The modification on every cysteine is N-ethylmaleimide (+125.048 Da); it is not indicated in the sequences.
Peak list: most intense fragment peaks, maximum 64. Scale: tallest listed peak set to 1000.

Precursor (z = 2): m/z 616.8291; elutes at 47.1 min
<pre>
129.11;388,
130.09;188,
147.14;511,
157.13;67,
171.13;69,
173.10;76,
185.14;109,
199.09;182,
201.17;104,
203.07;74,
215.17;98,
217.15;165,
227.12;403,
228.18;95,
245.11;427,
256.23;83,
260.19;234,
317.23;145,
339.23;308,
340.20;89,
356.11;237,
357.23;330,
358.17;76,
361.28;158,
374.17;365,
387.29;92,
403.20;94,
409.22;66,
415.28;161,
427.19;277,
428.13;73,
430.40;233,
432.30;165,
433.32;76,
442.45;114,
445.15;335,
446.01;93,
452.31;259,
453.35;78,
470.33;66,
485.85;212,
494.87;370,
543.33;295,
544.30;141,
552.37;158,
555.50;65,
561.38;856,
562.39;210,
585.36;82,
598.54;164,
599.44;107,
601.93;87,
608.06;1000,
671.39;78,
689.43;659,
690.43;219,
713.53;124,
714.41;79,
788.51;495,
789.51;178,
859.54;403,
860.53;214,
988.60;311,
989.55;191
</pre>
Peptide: [Acetyl]-SDEAVKPFGLK [favoured, 70%]; alternatively other [outside chance, 30%]
Assignments:
129.11 → y1-H2O
147.14 → y1
217.15 → a2
227.12 → b2-H2O
245.11 → b2
260.19 → y2
317.23 → y3
356.11 → b3-H2O
374.17 → b3
427.19 → b4-H2O
430.40 → y8²⁺
445.15 → b4
446.01 → b4 13C
494.87 → y9²⁺
543.33 → y5-H2O or y10-H2O²⁺
552.37 → y10²⁺
561.38 → y5
562.39 → y5 13C
608.06 → precursor-H2O²⁺
671.39 → y6-H2O
689.43 → y6
690.43 → y6 13C
788.51 → y7
789.51 → y7 13C
859.54 → y8
860.53 → y8 13C
988.60 → y9
989.55 → y9 13C

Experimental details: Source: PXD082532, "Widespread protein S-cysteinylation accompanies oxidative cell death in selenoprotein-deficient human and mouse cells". The study's record names Homo sapiens and Mus musculus. Sample conditions: extract: in-gel tryptic digest. The protease used was trypsin. Mass spectrometer Orbitrap Fusion Lumos, fragmentation HCD. The fragment scans are low resolution (about ±0.5 m/z).